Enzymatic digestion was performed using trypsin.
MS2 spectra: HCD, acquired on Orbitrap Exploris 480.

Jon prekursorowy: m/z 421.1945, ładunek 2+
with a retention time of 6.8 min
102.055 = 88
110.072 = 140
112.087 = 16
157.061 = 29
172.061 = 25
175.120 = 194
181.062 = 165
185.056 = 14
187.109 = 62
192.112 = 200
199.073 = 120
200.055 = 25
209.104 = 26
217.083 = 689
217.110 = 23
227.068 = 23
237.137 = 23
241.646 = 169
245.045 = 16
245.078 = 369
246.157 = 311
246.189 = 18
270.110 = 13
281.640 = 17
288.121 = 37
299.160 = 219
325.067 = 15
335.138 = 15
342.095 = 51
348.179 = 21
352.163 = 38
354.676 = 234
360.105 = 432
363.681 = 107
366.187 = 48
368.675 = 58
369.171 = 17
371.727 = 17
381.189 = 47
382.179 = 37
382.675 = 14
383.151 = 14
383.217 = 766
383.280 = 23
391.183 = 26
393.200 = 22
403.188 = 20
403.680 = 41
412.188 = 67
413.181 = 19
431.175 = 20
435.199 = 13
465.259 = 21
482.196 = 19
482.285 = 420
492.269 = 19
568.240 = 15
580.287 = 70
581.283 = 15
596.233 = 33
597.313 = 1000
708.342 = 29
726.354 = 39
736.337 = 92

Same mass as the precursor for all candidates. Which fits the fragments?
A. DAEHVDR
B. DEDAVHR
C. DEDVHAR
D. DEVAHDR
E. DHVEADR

C, i.e. DEDVHAR. The counts of b and y ions that match are 3 for A, 9 for B, 12 for C, 6 for D and 4 for E.

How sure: 0.99
Peak assignments: 102.055 = imm E, 110.072 = imm H, 112.087 = imm R-NH3, 175.120 = y1, 209.104 = int HA, 217.083 = a2, 227.068 = b2-H2O, 237.137 = int VH, 241.646 = y4^2, 245.078 = b2, 246.157 = y2, 299.160 = y5^2, 342.095 = b3-H2O, 352.163 = int DVH, 354.676 = y6-H2O^2, 360.105 = b3, 363.681 = y6^2, 366.187 = y3-NH3, 383.217 = y3, 412.188 = prec-H2O^2, 465.259 = y4-NH3, 482.285 = y4, 568.240 = a5, 580.287 = y5-NH3, 596.233 = b5, 597.313 = y5, 708.342 = y6-H2O, 726.354 = y6